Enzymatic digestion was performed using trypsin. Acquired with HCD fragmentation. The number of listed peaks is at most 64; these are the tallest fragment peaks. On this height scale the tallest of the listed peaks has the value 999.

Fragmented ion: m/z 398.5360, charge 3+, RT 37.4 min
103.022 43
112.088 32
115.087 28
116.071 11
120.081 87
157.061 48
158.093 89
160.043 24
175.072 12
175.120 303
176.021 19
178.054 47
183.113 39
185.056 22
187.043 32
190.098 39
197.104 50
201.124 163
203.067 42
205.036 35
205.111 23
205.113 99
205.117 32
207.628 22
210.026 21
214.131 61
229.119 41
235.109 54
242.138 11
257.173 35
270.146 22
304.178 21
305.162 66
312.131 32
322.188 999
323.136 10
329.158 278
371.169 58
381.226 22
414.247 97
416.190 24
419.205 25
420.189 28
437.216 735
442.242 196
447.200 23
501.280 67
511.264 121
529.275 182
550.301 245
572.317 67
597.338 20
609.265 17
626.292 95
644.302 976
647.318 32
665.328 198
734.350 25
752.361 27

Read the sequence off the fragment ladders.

The neutral mass of the precursor (m/z 398.5360, 3+) is 1192.586 Da.

y series read C-terminus first; origin at water plus a proton (19.018):
y1 175.120: +156.102 = R
y2 322.188: +147.068 = F
y3 437.216: +115.028 = D
y4 550.301: +113.085 = L/I
y5 665.328: +115.027 = D
y6 752.361: +87.033 = S
From the last y ion to the intact peptide (MH+): 441.23 = a stretch that the mass alone does not identify

b series, read from the N-terminus, beginning at a proton (1.007):
b2 214.131: +213.124 = possibly G + R, or N + V
b3 329.158: +115.027 = D
b4 442.242: +113.084 = L/I
b5 529.275: +87.033 = S
b6 644.302: +115.027 = D

Reading, N- to C-terminus: {213.124}DLSDLDFR (unresolved stretches are given as masses). L stands for leucine or isoleucine, which have the same mass.

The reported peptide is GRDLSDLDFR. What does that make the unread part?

213.124: GR, 213.123 by calculation
The peptide's calculated mass is 1192.584 Da.

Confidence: almost certain, 99%
Explained peaks: y1 = 175.120; y2 = 322.188; y3 = 437.216; y4 = 550.301; y5 = 665.328; y6 = 752.361; b2 = 214.131; b3 = 329.158; b4 = 442.242; b5 = 529.275; b6 = 644.302; y1-NH3 = 158.093; y2-H2O = 304.178; y2-NH3 = 305.162; y3-H2O = 419.205; y3-NH3 = 420.189; y5-H2O = 647.318; y6-H2O = 734.350; b2-NH3 = 197.104; b3-NH3 = 312.131; b5-H2O = 511.264; b6-H2O = 626.292; a4 = 414.247; a5 = 501.280; int. SD-CO = 175.072; int. LS-H2O = 183.113; int. SD-H2O = 185.056; int. LS = 201.124; int. SD = 203.067; int. DL = 229.119; imm. R-NH3 = 112.088; imm. F = 120.081